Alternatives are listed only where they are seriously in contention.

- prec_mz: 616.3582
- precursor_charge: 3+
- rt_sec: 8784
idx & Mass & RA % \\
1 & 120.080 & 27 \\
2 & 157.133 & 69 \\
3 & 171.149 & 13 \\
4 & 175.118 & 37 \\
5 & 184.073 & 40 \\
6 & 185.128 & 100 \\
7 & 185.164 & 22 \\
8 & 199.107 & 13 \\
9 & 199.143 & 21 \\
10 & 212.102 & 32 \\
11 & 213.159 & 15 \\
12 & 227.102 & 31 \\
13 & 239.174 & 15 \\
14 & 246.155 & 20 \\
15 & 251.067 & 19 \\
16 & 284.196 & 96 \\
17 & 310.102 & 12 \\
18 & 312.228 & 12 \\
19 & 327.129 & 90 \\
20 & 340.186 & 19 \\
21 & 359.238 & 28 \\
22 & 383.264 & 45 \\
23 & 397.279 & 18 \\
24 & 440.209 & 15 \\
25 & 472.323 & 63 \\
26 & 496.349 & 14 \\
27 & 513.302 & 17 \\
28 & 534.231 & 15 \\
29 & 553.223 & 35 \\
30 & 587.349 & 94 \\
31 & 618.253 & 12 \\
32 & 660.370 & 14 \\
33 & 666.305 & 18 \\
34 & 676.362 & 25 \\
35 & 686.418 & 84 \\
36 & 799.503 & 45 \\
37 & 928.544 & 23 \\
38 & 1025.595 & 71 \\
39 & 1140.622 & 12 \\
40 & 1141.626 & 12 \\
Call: ALVVLPNDPELVDILAR, 99%
PTMs: none | Molecular formula: C84H143N21O25 | Theoretical neutral mass: 1846.0564 Da | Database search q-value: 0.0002 | Species: Chlorella vulgaris | Observed mass: 1846.053 Da
Peak annotations:
185.128	b_2
284.196	b_3
587.349	y_5
327.129	int. PND
686.418	y_6
1025.595	y_9
157.133	a_2
472.323	y_4
799.503	y_7
383.264	b_4
175.118	y_1
553.223	int. PNDPE
212.102	int. PN
227.102	int. PE
359.238	y_3
676.362	y_12 2+
928.544	y_8
185.164	int. LV-CO
199.143	int. VV
246.155	y_2
340.186	int. PEL
666.305	int. PNDPEL
513.302	y_9 2+
213.159	int. LV
496.349	b_5
171.149	int. VV-CO
199.107	int. PE-CO
1141.626	y_10 M+1
312.228	int. LVV
1140.622	y_10

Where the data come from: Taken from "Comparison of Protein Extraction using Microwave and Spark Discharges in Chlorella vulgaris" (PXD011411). The sample under study is from Chlorella vulgaris. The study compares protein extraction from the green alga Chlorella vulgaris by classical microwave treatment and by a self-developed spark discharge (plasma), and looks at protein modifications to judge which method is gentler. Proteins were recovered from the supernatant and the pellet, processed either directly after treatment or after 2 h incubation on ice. Conditions of this sample: material: whole cells; treatment: spark discharge; extract: pellet; time: directly processed. Proteolysis: trypsin. For these measurements the instrument was Q Exactive and fragmentation was done by HCD.